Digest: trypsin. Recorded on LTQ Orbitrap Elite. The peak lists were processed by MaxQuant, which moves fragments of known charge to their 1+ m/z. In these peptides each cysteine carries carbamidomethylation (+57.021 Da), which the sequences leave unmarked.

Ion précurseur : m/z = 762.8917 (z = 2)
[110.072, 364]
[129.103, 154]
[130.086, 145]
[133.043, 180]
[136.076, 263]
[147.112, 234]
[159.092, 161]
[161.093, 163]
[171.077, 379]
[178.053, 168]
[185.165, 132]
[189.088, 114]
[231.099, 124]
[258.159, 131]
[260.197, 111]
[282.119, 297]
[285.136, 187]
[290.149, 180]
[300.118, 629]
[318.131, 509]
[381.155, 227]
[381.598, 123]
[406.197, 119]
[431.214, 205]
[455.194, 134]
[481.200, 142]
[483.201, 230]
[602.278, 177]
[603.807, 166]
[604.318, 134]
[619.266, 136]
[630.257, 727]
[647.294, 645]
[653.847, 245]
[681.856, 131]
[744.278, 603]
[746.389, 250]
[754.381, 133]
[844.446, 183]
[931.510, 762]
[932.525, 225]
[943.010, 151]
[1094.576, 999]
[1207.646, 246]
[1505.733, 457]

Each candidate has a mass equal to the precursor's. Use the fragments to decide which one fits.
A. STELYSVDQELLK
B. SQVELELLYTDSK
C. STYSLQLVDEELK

(A)
The number of matched b and y ions is 8 for A, 1 for B and 3 for C.

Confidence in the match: 99%
Annotation: 1094.58 -> y9+, 931.51 -> y8+, 300.12 -> b3-H2O+, 318.13 -> b3+, 171.08 -> b2-H2O+, 136.08 -> imm(Y), 1207.65 -> y10+, 147.11 -> y1+, 431.21 -> b4+, 161.09 -> a2+, 129.10 -> y1-H2O+, 130.09 -> y1-NH3+, 754.38 -> precursor-NH3++, 231.10 -> int(TE), 406.20 -> int(ELY), 189.09 -> b2+, 260.20 -> y2+